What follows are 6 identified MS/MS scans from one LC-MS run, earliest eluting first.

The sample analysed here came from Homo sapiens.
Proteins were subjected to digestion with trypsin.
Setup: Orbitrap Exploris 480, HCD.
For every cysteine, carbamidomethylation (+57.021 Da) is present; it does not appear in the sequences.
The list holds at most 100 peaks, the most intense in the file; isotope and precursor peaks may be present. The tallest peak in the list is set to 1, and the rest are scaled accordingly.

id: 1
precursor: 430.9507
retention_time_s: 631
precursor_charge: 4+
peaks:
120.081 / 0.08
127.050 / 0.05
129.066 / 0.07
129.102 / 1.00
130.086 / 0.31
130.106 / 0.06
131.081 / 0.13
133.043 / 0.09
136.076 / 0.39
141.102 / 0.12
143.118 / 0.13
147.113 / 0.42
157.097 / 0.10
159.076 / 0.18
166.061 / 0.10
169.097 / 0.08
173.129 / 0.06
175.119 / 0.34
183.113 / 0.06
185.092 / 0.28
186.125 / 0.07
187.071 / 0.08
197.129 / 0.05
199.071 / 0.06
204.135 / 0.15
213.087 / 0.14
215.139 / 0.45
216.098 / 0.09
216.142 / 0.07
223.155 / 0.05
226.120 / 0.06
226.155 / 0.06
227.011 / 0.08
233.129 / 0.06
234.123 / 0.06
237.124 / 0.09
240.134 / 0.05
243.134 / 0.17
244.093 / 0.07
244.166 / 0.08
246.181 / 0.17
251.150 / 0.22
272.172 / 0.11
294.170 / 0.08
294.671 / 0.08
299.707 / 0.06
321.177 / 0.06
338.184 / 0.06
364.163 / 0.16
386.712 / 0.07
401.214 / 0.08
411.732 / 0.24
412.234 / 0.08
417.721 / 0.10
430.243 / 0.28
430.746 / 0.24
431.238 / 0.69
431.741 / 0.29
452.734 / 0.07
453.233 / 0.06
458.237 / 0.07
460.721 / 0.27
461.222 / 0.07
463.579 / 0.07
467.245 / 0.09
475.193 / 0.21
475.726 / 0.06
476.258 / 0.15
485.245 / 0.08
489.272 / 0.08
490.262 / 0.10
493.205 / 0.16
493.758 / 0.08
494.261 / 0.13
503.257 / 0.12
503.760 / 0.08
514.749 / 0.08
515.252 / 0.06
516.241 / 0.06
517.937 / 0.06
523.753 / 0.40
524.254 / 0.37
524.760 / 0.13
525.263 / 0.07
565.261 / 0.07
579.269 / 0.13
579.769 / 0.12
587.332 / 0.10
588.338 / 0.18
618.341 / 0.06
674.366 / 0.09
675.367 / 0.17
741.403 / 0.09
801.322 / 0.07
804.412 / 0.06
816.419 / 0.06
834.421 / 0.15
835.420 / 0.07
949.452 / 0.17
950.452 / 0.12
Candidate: IHSGEKPYGCVECGK
Estimated confidence: 99%
Molecular formula: C72H113N21O24S2
Monoisotopic mass: 1719.7709 Da
Error: +1.6 ppm
Matched intensity: 25%
Organism: Homo sapiens
Identified fragments: 147.11 (y1); 204.14 (y2); 364.16 (y3); 493.21 (y4); 251.15 (b2); 338.18 (b3); 485.25 (b9++); 565.26 (b10++); 129.10 (y1-H2O); 130.09 (y1-NH3); 186.13 (y2-H2O); 475.19 (y4-H2O); 223.16 (a2); 133.04 (imm(C(cam))); 136.08 (imm(Y)); 130.11 (y1-H2O 13C)

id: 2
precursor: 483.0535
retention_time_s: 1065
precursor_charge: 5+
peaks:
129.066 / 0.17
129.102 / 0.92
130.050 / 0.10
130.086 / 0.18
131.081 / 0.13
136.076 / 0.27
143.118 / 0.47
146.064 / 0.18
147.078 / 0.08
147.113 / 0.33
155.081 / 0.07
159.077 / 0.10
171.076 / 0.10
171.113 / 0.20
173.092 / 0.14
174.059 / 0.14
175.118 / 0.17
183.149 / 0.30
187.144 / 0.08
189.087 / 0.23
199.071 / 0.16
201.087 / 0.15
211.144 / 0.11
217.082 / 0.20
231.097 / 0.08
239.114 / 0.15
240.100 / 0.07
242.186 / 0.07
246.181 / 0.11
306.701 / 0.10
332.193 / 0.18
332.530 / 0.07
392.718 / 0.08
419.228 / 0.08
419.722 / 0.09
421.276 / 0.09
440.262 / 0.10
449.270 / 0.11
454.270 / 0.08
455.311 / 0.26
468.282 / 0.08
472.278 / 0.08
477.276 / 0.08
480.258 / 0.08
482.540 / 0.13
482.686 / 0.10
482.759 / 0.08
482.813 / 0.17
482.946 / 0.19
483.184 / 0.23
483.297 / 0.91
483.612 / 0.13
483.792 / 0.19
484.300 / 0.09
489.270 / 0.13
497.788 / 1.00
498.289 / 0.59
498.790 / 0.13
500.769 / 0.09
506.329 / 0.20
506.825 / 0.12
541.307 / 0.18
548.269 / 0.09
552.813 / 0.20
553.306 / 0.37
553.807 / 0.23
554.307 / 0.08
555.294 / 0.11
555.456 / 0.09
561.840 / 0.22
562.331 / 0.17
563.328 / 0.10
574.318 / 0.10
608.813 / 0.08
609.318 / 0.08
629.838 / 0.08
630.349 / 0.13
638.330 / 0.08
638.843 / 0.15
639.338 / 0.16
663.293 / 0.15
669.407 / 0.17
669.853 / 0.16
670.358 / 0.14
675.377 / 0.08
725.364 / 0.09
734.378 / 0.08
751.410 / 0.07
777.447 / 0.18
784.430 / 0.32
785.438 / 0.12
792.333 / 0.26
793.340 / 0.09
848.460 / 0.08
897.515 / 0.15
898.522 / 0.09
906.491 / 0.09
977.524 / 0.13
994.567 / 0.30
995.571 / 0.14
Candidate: IKTELNSSAESEQPLDKTGHVK
Estimated confidence: 99%
Molecular formula: C102H171N29O38
Monoisotopic mass: 2410.2340 Da
Error: -1.2 ppm
Matched intensity: 40%
Organism: Homo sapiens
Identified fragments: 147.11 (y1); 246.18 (y2); 440.26 (y4); 541.31 (y5); 669.41 (y6); 784.43 (y7); 392.72 (y7++); 897.52 (y8); 994.57 (y9); 497.79 (y9++); 332.19 (y9+++); 669.85 (y12++); 734.38 (y13++); 242.19 (b2); 472.28 (b4); 129.10 (y1-H2O); 130.09 (y1-NH3); 489.27 (y9-NH3++); 552.81 (y10-H2O++); 553.31 (y10-NH3++); 725.36 (y13-H2O++); 454.27 (b4-H2O); 332.53 (y9+++ 13C); 498.29 (y9++ 13C); 498.79 (y9++ 13C2); 553.81 (y10-NH3++ 13C); 554.31 (y10-NH3++ 13C2); 670.36 (y12++ 13C); 785.44 (y7 13C); 898.52 (y8 13C); 995.57 (y9 13C)

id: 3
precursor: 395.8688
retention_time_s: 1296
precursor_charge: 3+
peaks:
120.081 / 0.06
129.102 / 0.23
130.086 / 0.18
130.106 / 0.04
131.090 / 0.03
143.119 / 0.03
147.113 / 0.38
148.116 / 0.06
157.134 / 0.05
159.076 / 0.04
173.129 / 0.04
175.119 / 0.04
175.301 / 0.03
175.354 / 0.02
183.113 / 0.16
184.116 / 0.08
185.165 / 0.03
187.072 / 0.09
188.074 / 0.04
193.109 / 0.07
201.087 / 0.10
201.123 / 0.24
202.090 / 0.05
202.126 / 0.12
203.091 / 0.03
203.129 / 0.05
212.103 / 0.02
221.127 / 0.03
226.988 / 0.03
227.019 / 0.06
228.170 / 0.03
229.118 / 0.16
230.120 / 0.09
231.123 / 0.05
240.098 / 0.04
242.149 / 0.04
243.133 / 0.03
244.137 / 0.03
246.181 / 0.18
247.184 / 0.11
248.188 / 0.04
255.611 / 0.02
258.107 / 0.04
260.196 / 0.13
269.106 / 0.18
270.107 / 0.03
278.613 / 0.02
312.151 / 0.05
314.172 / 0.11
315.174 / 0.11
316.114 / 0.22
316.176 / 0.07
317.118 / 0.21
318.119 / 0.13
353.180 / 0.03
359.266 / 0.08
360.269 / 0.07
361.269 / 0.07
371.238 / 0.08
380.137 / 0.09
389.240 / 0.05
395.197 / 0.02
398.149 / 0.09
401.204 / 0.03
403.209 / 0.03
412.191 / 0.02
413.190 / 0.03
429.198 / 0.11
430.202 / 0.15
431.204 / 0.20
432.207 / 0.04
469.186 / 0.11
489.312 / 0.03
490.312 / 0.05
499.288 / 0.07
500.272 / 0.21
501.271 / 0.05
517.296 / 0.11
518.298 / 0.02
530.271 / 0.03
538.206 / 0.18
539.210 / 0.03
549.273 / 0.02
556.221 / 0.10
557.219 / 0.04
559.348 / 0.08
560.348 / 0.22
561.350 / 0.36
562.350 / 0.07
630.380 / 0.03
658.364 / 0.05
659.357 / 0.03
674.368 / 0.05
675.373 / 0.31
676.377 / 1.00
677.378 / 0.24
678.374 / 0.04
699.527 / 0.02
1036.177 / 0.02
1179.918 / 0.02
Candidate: HMEASLQELK
Estimated confidence: 99%
Molecular formula: C50H84N14O17S
Monoisotopic mass: 1184.5860 Da
Error: -1.2 ppm
Matched intensity: 26%
Organism: Homo sapiens
Identified fragments: 147.11 (y1); 260.20 (y2); 389.24 (y3); 517.30 (y4); 630.38 (y5); 269.11 (b2); 398.15 (b3); 469.19 (b4); 556.22 (b5); 278.61 (b5++); 129.10 (y1-H2O); 130.09 (y1-NH3); 499.29 (y4-H2O); 500.27 (y4-NH3); 380.14 (b3-H2O); 538.21 (b5-H2O); 401.20 (internal EASL); 130.11 (y1-H2O 13C); 131.09 (y1-NH3 13C); 148.12 (y1 13C); 270.11 (b2 13C); 501.27 (y4-NH3 13C); 518.30 (y4 13C); 539.21 (b5-H2O 13C); 557.22 (b5 13C)

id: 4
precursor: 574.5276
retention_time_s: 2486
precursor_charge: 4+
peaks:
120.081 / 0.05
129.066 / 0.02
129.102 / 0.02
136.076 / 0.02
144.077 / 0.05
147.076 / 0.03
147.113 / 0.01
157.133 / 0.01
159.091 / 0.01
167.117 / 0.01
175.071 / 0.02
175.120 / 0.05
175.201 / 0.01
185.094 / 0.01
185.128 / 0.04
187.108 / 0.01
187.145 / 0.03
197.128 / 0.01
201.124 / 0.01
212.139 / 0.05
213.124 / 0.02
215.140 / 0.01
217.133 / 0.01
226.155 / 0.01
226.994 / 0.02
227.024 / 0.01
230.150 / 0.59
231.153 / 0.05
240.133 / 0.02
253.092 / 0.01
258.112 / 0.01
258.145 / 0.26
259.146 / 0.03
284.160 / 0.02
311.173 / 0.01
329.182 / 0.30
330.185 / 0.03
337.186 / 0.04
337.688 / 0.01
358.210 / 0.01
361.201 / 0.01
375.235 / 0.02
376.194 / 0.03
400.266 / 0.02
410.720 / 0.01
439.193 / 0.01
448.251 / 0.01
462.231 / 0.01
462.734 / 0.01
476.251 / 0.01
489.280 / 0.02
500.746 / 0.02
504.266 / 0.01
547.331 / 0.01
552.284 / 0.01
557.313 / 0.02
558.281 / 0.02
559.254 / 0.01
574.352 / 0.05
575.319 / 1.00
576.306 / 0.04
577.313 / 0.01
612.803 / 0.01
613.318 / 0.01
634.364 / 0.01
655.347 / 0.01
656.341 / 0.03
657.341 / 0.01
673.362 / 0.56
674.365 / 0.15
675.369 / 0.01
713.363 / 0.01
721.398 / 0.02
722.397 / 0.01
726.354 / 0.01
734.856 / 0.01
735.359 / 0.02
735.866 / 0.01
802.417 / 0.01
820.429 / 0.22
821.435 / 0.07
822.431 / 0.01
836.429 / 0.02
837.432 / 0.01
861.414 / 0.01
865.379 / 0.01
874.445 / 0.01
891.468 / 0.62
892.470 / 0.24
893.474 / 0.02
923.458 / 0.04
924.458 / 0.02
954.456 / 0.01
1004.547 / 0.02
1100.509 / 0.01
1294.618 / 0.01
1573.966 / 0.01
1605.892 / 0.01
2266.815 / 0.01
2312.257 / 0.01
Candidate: SSTISVHDPFSDVSDSSFPKR
Estimated confidence: 90%
Molecular formula: C99H151N27O36
Monoisotopic mass: 2294.0815 Da
Error: -0.1 ppm
Matched intensity: 8%
Organism: Homo sapiens
Identified fragments: 175.12 (y1); 400.27 (y3); 547.33 (y4); 634.36 (y5); 721.40 (y6); 361.20 (y6++); 836.43 (y7); 923.46 (y8); 462.23 (y8++); 612.80 (y11++); 734.86 (y13++); 175.07 (b2); 726.35 (y13-NH3++); 258.11 (b3-H2O); 147.08 (a2); 120.08 (imm(F)); 462.73 (y8++ 13C); 722.40 (y6 13C); 735.36 (y13++ 13C); 735.87 (y13++ 13C2); 837.43 (y7 13C); 924.46 (y8 13C)

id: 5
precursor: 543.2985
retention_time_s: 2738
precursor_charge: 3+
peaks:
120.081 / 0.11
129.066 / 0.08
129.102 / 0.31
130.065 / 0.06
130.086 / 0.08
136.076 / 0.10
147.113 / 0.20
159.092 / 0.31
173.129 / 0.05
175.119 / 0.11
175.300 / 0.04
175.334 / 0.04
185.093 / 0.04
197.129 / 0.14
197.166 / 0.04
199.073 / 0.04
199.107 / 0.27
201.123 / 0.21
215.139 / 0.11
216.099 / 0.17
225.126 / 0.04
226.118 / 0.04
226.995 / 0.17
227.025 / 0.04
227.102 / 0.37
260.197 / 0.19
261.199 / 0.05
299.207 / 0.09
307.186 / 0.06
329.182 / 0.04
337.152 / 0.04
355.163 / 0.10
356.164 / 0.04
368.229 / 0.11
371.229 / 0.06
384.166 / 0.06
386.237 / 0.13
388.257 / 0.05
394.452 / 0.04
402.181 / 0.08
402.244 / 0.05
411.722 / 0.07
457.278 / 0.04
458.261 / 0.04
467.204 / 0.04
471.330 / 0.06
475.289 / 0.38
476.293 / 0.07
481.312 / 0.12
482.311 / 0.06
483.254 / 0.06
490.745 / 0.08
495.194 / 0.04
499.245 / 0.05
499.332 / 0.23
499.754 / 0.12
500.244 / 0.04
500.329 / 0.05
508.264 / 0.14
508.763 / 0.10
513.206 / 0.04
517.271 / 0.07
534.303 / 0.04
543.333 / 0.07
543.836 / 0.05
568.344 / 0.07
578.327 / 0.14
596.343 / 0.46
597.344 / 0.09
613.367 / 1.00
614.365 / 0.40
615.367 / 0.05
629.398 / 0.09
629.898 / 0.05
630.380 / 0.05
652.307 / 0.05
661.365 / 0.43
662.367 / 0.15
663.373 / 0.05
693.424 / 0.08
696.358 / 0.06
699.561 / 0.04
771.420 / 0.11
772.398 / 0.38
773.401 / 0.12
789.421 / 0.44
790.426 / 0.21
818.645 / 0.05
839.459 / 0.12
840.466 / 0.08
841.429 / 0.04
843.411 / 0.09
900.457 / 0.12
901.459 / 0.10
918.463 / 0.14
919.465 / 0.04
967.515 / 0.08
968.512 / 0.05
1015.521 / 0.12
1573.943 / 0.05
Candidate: KGISLNPEQWSQLK
Estimated confidence: 99%
Molecular formula: C73H118N20O22
Monoisotopic mass: 1626.8730 Da
Error: +0.4 ppm
Matched intensity: 76%
Organism: Homo sapiens
Identified fragments: 147.11 (y1); 260.20 (y2); 388.26 (y3); 475.29 (y4); 661.37 (y5); 789.42 (y6); 918.46 (y7); 1015.52 (y8); 508.26 (y8++); 299.21 (b3); 386.24 (b4); 499.33 (b5); 613.37 (b6); 307.19 (b6++); 839.46 (b8); 967.52 (b9); 129.10 (y1-H2O); 130.09 (y1-NH3); 371.23 (y3-NH3); 457.28 (y4-H2O); 458.26 (y4-NH3); 771.42 (y6-H2O); 772.40 (y6-NH3); 900.46 (y7-H2O); 499.75 (y8-NH3++); 368.23 (b4-H2O); 481.31 (b5-H2O); 596.34 (b6-NH3); 411.72 (b8-NH3++); 471.33 (a5); 173.13 (internal IS-CO); 199.11 (internal PE-CO); 201.12 (internal IS); 216.10 (internal SQ); 227.10 (internal PE); 329.18 (internal SQL); 337.15 (internal PEQ-H2O); 355.16 (internal PEQ); 159.09 (imm(W)); 261.20 (y2 13C); 356.16 (internal PEQ 13C); 476.29 (y4 13C); 482.31 (b5-H2O 13C); 508.76 (y8++ 13C); 597.34 (b6-NH3 13C); 614.37 (b6 13C); 615.37 (b6 13C2); 662.37 (y5 13C); 663.37 (y5 13C2); 773.40 (y6-NH3 13C); 790.43 (y6 13C); 840.47 (b8 13C); 901.46 (y7-H2O 13C); 919.47 (y7 13C); 968.51 (b9 13C)

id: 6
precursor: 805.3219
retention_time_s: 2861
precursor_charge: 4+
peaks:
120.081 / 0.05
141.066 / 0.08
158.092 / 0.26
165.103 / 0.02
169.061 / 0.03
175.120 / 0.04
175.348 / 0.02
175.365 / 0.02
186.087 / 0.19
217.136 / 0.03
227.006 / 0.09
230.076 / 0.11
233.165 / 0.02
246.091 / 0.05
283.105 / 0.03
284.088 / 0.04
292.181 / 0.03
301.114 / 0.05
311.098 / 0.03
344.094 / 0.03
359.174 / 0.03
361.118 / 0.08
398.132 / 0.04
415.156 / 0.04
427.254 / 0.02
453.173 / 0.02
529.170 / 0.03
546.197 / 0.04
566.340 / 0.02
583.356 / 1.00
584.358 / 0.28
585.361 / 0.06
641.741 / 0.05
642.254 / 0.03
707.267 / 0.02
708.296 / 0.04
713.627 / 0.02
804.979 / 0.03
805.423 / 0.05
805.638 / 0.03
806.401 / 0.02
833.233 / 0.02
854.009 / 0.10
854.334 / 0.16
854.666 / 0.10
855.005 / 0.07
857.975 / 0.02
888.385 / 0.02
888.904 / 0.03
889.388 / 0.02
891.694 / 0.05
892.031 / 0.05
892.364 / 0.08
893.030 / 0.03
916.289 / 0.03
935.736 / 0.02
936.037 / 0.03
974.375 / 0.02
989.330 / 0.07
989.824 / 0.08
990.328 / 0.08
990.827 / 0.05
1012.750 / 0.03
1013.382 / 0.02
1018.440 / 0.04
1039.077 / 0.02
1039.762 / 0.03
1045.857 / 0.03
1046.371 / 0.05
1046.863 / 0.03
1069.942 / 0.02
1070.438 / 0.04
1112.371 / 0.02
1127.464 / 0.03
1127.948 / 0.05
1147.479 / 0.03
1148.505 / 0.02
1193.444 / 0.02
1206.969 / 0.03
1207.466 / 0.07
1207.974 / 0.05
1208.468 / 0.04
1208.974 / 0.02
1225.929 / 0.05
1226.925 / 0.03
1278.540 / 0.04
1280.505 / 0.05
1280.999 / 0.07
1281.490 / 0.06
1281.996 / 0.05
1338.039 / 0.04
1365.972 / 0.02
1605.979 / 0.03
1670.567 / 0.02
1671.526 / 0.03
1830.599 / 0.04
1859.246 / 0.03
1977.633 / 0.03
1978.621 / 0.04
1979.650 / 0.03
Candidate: NADNMLFCDSCDRGFHMECCDPPLTR
Estimated confidence: 99%
Molecular formula: C129H196N40O45S6
Monoisotopic mass: 3217.2603 Da
Error: -0.5 ppm
Matched intensity: 60%
Organism: Homo sapiens
Identified fragments: 175.12 (y1); 583.36 (y5); 292.18 (y5++); 1018.44 (y8); 1147.48 (y9); 1278.54 (y10); 708.30 (y11++); 888.39 (y14++); 1206.97 (y19++); 1280.51 (y20++); 854.01 (y20+++); 891.69 (y21+++); 186.09 (b2); 301.11 (b3); 415.16 (b4); 546.20 (b5); 566.34 (y5-NH3); 169.06 (b2-NH3); 283.11 (b3-H2O); 284.09 (b3-NH3); 398.13 (b4-NH3); 529.17 (b5-NH3); 642.25 (b6-NH3); 158.09 (a2); 230.08 (internal DN); 246.09 (internal NM); 359.17 (internal NML); 361.12 (internal DNM); 120.08 (imm(F)); 584.36 (y5 13C); 585.36 (y5 13C2); 892.03 (y21+++ 13C); 892.36 (y21+++ 13C2); 1207.47 (y19++ 13C); 1207.97 (y19++ 13C2); 1208.47 (y19++ 13C3); 1281.00 (y20++ 13C); 1281.49 (y20++ 13C2); 1282.00 (y20++ 13C3)